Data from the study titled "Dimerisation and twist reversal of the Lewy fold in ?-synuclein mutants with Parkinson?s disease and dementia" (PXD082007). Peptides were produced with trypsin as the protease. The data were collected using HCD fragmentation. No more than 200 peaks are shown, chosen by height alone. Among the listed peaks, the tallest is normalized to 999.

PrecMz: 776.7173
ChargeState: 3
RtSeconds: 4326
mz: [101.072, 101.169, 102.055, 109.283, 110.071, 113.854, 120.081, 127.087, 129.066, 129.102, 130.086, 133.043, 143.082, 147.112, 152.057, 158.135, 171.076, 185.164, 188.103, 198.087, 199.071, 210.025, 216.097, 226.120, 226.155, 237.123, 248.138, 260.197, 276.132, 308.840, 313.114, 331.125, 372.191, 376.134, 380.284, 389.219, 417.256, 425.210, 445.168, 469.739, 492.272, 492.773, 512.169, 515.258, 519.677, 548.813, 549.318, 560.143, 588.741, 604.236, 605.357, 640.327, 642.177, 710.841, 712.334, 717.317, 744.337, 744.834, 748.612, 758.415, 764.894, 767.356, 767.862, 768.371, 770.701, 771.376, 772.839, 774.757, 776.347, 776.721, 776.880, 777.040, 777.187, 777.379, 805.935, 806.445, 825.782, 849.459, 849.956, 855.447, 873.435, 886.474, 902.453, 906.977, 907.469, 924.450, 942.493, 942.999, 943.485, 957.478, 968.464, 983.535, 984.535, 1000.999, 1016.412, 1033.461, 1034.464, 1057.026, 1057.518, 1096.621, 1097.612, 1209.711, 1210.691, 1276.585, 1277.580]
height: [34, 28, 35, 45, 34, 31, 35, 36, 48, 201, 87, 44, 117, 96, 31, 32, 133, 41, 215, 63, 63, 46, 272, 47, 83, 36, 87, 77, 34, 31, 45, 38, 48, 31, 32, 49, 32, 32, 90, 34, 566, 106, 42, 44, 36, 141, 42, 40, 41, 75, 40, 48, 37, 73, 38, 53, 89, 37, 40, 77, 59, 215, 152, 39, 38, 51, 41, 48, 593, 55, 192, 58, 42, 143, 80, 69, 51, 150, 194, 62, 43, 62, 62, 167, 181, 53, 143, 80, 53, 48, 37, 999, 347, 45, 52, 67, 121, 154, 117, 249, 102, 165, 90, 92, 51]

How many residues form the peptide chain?
Length: 20 residues.

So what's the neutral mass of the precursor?
Taking the proton mass 1.00728 off the m/z and then multiplying by 3 gives 2327.130 Da.

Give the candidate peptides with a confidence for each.
NTNDAN(+0.98)SC(+57.02)QIIIPQNQVNRK
How sure: strong
Close rivals: -

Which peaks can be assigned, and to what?
101.072 imm Q | 129.102 y1-H2O | 130.086 y1-NH3 | 133.043 imm C(cam) | 147.112 y1 | 188.103 a2 | 198.087 b2-H2O | 199.071 b2-NH3 | 216.097 b2 | 226.120 internal PQ | 313.114 b3-NH3 | 331.125 internal TND | 417.256 y3 | 445.168 b4 | 492.272 y8^2 | 492.773 y8^2+i | 548.813 y9^2 | 549.318 y9^2+i | 605.357 y10^2 | 776.721 prec^3 | 805.935 y13^2 | 849.459 y14^2 | 849.956 y14^2+i | 886.474 y7 | 906.977 y15^2 | 942.493 y16^2 | 942.999 y16^2+i | 983.535 y8 | 984.535 y8+i | 1057.026 y18^2 | 1096.621 y9 | 1209.711 y10

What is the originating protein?
Rab GDP dissociation inhibitor alpha (GDI1, P31150), residues 310 to 329; it is shared, with other genes numbering 1.

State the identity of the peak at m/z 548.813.
m/z 548.813 represents y9^2, namely the last 9 residues (IPQNQVNRK), charge 2+.

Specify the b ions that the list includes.
b2 and b4.

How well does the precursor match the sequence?
Calculated m/z 776.7169 implies an error of +0.5 ppm.